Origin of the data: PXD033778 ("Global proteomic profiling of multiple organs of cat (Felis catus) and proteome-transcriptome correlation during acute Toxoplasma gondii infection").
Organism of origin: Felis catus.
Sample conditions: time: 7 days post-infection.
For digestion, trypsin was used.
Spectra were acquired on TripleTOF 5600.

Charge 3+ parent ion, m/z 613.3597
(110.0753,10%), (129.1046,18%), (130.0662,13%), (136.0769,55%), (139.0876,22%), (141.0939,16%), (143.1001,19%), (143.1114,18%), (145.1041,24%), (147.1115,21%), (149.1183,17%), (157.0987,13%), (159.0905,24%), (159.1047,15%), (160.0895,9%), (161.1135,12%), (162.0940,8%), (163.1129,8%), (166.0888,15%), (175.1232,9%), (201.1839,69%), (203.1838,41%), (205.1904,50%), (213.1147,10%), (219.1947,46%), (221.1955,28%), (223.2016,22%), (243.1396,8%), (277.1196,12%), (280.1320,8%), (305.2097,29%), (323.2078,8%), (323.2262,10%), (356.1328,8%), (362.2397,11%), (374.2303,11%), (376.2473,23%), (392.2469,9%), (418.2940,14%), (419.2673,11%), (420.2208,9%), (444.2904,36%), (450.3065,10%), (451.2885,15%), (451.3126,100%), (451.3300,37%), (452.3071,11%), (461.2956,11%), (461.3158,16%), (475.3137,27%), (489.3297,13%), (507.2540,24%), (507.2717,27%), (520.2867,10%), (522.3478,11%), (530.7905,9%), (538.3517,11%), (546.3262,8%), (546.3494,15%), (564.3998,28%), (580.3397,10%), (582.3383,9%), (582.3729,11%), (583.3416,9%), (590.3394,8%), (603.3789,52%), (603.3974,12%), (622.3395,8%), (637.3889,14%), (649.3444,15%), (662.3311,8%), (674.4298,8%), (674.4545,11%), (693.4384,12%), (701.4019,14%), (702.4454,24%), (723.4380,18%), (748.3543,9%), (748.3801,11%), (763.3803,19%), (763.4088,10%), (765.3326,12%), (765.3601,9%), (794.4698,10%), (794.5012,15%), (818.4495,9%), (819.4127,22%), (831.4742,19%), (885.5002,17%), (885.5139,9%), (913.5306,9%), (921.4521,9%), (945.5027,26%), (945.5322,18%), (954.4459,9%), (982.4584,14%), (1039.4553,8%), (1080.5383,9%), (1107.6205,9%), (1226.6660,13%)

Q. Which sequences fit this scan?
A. (+304.21)-GLAGVENVTELK(+304.21)
Certainty: 99%

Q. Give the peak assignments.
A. 305.2097: whole tag, 362.2397: b(1), 451.3126: y(1), 475.3137: b(2), 546.3494: b(3), 564.3998: y(2), 603.3789: b(4), 693.4384: y(3), 702.4454: b(5), 794.5012: y(4), 831.4742: b(6), 945.5322: b(7)